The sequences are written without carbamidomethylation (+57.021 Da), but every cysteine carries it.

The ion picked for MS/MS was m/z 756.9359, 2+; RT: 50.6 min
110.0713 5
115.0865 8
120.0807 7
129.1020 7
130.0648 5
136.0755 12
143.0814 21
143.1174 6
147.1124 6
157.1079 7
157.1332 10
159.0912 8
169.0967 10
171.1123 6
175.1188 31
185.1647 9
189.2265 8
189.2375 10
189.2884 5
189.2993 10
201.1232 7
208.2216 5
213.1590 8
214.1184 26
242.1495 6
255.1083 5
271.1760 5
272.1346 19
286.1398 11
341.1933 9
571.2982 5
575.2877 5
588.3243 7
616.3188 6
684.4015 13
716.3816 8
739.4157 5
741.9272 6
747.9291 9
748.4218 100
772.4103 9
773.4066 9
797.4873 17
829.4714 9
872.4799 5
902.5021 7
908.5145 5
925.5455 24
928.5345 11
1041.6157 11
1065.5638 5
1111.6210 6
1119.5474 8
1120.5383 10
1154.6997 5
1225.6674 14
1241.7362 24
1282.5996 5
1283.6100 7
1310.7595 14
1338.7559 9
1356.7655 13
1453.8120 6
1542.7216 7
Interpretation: RDSLLVIQWNIR (very strong, 99%)
Mods: none; Calculated monoisotopic mass: 1511.8572 Da; Intensity explained: 59%; Bond coverage: 11 of 11; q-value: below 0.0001; Protein's organism: Homo sapiens; Precursor neutral mass: 1511.857 Da
Identified fragments:
110.0713 5 unassigned
115.0865 8 unassigned
120.0807 7 unassigned
129.1020 7 unassigned
130.0648 5 unassigned
136.0755 12 unassigned
143.0814 21 unassigned
143.1174 6 unassigned
147.1124 6 unassigned
157.1079 7 y1-18
157.1332 10 unassigned
159.0912 8 immonium W
169.0967 10 unassigned
171.1123 6 unassigned
175.1188 31 y1
185.1647 9 int LV-28
189.2265 8 unassigned
189.2375 10 unassigned
189.2884 5 unassigned
189.2993 10 unassigned
201.1232 7 int SL
208.2216 5 unassigned
213.1590 8 int LV
214.1184 26 unassigned
242.1495 6 int IQ
255.1083 5 b2-17
271.1760 5 y2-17
272.1346 19 b2
286.1398 11 unassigned
341.1933 9 unassigned
571.2982 5 y4-17
575.2877 5 unassigned
588.3243 7 y4
616.3188 6 unassigned
684.4015 13 b6
716.3816 8 y5
739.4157 5 unassigned
741.9272 6 unassigned
747.9291 9 parent-18^2
748.4218 100 parent-17^2
772.4103 9 unassigned
773.4066 9 unassigned
797.4873 17 b7
829.4714 9 y6
872.4799 5 unassigned
902.5021 7 unassigned
908.5145 5 b8-17
925.5455 24 b8
928.5345 11 y7
1041.6157 11 y8
1065.5638 5 unassigned
1111.6210 6 b9
1119.5474 8 unassigned
1120.5383 10 unassigned
1154.6997 5 y9
1225.6674 14 b10
1241.7362 24 y10
1282.5996 5 unassigned
1283.6100 7 unassigned
1310.7595 14 a11
1338.7559 9 b11
1356.7655 13 y11
1453.8120 6 unassigned
1542.7216 7 unassigned

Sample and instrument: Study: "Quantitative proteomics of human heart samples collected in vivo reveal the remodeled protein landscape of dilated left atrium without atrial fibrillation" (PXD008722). Taxonomy: Homo sapiens. Recorded for this sample: material: right atrium biopsy; clinical group: mitral valve regurgitation; fraction: 6. Proteolysis was carried out with trypsin. Spectra were acquired by HCD fragmentation; the instrument was Q Exactive.